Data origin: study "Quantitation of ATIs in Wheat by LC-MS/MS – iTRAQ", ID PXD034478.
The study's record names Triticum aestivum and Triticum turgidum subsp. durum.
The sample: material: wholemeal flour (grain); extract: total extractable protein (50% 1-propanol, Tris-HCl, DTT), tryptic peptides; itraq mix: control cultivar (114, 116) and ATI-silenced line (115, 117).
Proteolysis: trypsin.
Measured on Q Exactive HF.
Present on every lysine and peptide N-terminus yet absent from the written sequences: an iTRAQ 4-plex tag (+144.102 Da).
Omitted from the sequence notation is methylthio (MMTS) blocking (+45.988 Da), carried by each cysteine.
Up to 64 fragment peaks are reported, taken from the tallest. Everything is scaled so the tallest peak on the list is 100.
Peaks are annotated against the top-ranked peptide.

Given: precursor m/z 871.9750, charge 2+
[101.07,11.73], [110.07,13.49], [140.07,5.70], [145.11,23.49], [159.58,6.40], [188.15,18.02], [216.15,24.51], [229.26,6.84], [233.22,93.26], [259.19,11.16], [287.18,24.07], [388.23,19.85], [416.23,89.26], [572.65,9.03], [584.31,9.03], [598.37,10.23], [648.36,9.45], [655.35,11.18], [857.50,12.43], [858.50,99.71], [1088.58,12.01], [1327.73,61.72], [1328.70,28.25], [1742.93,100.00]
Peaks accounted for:
ion	m/z
whole tag	145.11
a_1	188.15
b_1	216.15
a_2	259.19
b_2	287.18
a_3	388.23
b_3	416.23
b_5	584.31
int PLKD	598.37
y_4	648.36
b_6	655.35
y_6	858.50
y_8	1088.58
y_11	1327.73
parent	1742.93
Possible identities: {"AAEPAATEPLKDEL": 0.99}
PTMs: only the fixed ones | Calculated monoisotopic mass: 1741.9342 Da | Precursor error: +0.7 ppm | Share of listed intensity explained: 74% | Backbone bonds with an ion: 7 of 13 | Stretches of unproven order: P4-A5, T7-E8, P9-L10, K11-L14